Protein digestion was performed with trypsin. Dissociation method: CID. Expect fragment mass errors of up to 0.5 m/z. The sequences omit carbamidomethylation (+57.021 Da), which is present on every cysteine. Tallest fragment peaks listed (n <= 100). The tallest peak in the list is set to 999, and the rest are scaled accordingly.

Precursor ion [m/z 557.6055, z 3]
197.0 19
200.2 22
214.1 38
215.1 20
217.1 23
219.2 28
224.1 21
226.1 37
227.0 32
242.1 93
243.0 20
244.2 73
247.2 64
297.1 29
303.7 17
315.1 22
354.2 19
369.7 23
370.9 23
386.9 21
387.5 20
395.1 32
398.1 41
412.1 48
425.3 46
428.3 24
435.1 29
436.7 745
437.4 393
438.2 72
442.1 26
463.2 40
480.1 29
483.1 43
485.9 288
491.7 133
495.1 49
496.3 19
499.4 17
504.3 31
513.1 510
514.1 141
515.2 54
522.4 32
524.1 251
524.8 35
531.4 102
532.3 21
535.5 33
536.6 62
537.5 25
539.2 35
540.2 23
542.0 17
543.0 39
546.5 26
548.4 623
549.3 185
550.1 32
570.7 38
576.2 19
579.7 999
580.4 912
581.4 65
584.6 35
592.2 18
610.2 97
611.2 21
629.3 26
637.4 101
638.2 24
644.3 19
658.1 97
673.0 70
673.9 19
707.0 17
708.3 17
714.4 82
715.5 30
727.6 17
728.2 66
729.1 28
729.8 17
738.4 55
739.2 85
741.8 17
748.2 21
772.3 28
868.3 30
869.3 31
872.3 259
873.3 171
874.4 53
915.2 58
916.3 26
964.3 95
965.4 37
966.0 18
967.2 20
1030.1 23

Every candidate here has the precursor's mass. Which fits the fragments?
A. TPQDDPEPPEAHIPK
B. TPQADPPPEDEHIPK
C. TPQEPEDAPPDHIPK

Candidate B, TPQADPPPEDEHIPK. Per candidate, the matched b and y ions number 6 for A, 16 for B and 10 for C.

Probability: 0.99
Explained peaks: y2+ (244.2); b4+ (398.1); y13+++ (491.7); b5+ (513.1); b5+ 13C (514.1); y14+++ (524.1); y9++ (531.4); y10++ (579.7); b6+ (610.2); b6+ 13C (611.2); y11++ (637.4); b12++ (658.1); b13++ (714.4); y6+ (738.4); y8+ (964.3); y8+ 13C (965.4)